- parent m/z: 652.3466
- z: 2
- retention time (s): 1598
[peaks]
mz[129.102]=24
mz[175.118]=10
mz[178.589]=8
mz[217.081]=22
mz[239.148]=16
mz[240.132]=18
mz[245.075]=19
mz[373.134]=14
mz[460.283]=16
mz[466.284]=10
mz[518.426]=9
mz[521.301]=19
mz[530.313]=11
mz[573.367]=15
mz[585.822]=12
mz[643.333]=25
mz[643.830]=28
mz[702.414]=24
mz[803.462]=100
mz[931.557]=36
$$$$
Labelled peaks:
- 175.118: y1+
- 217.081: a2+
- 245.075: b2+
- 373.134: b3+
- 460.283: y4+
- 466.284: y8++
- 521.301: y9-H2O++
- 530.313: y9++
- 573.367: y5+
- 585.822: y10-H2O++
- 643.333: precursor-H2O++
- 643.830: precursor-NH3++
- 702.414: y6+
- 803.462: y7+
- 931.557: y8+
Hits:
- DEQKTELATLR (almost certain)
Modified residues: none; Calculated monoisotopic mass: 1302.6779 Da; Share of listed intensity explained: 83%; Backbone bonds with an ion: 7 of 10; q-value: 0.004; Taxon: Caenorhabditis elegans; Neutral mass: 1302.679 Da; Cleavage: one end was not made by the enzyme; Residues whose order the peaks leave open: D1-E2, A8-L10

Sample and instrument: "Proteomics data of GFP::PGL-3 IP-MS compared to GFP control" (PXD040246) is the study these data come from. Organism: Caenorhabditis elegans. Enzyme: trypsin. Note that the data were acquired on Orbitrap Exploris 480 with HCD fragmentation.